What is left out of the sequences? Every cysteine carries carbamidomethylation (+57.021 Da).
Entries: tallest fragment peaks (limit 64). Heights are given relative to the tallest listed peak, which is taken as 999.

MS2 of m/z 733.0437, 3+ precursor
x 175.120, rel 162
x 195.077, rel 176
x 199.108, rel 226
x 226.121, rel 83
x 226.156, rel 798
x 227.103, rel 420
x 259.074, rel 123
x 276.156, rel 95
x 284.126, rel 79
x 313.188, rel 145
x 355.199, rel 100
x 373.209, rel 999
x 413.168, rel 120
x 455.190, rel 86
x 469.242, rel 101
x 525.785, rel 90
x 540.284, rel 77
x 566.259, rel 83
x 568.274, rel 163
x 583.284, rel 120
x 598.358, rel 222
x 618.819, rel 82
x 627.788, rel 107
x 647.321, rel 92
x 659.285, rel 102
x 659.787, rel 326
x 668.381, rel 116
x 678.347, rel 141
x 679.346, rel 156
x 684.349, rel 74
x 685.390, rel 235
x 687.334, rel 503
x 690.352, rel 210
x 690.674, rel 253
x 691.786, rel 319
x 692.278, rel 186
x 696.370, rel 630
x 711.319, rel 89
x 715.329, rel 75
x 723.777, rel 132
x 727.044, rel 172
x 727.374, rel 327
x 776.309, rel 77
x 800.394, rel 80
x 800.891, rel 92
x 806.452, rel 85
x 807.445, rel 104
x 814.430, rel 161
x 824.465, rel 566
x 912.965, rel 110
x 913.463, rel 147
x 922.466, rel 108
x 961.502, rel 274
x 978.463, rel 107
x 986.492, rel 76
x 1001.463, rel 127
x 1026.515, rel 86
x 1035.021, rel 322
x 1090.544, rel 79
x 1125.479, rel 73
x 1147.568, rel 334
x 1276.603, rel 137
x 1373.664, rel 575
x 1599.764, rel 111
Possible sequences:
  KPQDNLKPEGEFESPKPEK: confident, 99%
PTMs: none; Chemical formula: C97H153N25O33; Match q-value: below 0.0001; Precursor neutral mass: 2196.109 Da
Ions assigned: 276.156: y(2)+, 373.209: y(3)+, 598.358: y(5)+, 685.390: y(6)+, 814.430: y(7)+, 961.502: y(8)+, 1090.544: y(9)+, 1147.568: y(10)+, 1276.603: y(11)+, 1373.664: y(12)+, 687.334: y(12)++, 922.466: y(16)++, 986.492: y(17)++, 1035.021: y(18)++, 690.352: y(18)+++, 226.156: b(2)+, 469.242: b(4)+, 583.284: b(5)+, 696.370: b(6)+, 824.465: b(7)+, 525.785: b(9)++, 618.819: b(11)++, 1599.764: b(14)+, 800.394: b(14)++, 912.965: b(16)++, 355.199: y(3)-H2O+, 913.463: y(16)-H2O++, 226.121: b(4)-H2O++, 566.259: b(5)-NH3+, 679.346: b(6)-NH3+, 806.452: b(7)-H2O+, 807.445: b(7)-NH3+, 727.044: precursor-H2O+++, 727.374: precursor-NH3+++, 199.108: internal PE-CO, 227.103: internal PE, 284.126: internal PEG, 313.188: internal SPK, 413.168: internal PEGE, 455.190: internal PQDN, 568.274: internal PQDNL, 800.891: b(14)++ 13C

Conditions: The sample comes from Bombyx mori. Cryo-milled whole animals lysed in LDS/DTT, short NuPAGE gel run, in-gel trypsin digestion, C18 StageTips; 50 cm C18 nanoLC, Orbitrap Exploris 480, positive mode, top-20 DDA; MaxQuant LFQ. Sample conditions: material: whole animal; time: pupa, day 3 post-pupation; stage: pupa. The enzyme used for digestion was trypsin. The peptide ions were fragmented by HCD; the mass spectrometer was Orbitrap Exploris 480.